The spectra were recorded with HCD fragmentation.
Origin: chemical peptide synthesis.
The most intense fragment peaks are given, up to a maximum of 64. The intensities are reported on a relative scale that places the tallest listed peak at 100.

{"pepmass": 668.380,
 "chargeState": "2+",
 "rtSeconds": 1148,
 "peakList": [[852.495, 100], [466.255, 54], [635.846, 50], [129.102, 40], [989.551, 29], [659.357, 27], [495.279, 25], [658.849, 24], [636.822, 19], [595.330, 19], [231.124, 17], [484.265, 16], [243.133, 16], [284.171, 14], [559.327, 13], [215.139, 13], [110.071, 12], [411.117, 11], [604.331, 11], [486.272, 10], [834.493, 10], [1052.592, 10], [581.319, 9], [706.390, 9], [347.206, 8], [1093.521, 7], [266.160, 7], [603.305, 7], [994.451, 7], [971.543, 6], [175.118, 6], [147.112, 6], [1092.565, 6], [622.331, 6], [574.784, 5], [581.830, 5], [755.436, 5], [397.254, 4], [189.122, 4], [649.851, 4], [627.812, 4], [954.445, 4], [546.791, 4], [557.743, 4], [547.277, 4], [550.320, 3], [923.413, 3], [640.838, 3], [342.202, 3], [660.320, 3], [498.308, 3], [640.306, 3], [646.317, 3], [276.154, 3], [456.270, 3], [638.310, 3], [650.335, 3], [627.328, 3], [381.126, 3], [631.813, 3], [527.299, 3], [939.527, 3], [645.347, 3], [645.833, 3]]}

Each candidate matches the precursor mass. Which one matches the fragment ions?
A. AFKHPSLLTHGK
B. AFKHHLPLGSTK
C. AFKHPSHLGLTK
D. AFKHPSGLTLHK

Option D: AFKHPSGLTLHK. Matched b and y ions: 10 for A, 8 for B, 10 for C and 14 for D.

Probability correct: 99%
Fragment ions: y1 147.11, y2 284.17, y3 397.25, y4 498.31, y7 755.44, y8 852.50, y9 989.55, y9++ 495.28, y10++ 559.33, b3 347.21, b4 484.27, b5 581.32, b10 1052.59, b11++ 595.33, y1-H2O 129.10, y2-H2O 266.16, y8-H2O 834.49, y9-H2O 971.54, y9-H2O++ 486.27, y10-H2O++ 550.32, b4-H2O 466.26, b6-H2O 650.34, a4 456.27, internal-LT 215.14, immonium H 110.07